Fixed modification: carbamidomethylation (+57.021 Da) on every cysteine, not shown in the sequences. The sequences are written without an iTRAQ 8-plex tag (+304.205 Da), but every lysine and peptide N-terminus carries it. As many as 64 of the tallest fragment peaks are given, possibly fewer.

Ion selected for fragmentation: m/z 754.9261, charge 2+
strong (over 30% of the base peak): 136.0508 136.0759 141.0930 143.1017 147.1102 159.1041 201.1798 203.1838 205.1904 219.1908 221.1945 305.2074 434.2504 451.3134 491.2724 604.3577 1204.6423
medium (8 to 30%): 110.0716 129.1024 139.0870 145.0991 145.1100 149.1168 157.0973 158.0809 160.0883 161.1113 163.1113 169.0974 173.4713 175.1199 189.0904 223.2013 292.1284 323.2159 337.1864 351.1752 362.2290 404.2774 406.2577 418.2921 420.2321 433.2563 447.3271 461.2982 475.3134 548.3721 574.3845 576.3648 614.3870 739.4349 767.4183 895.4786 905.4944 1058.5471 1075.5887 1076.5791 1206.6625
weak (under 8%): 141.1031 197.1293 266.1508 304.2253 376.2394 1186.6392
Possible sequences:
* EGLYQYK, probable, 95%
Modified residues: only the fixed ones | Precursor mass error: -7.9 ppm | Explained intensity: 26% | Backbone bonds with an ion: 6 of 6 | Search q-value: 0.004 | Protein: Eukaryotic translation initiation factor 3 subunit A (EIF3A, A0A0B8S089) | Location: 69-75 | Protein's organism: Sus scrofa | Residues the ladder does not order: none
Peak annotations: 136.08 is imm(Y), 305.21 is whole tag, 406.26 is a1, 434.25 is b1, 451.31 is y1, 491.27 is b2, 576.36 is a3, 604.36 is b3, 614.39 is y2, 767.42 is b4, 895.48 is b5, 905.49 is y4, 1058.55 is b6, 1075.59 is y6

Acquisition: Sample source (organism): Sus scrofa domesticus. Sample conditions: run type: fraction series; strain: Duroc x Landrace x Large White crossbred; material: longissimus dorsi skeletal muscle; multiplexed diets: control (1.31% lysine), lysine deficiency (0.83% lysine), lysine rescue, pooled reference; fraction: 12. Digestion enzyme: trypsin. Acquired on Orbitrap Fusion with HCD.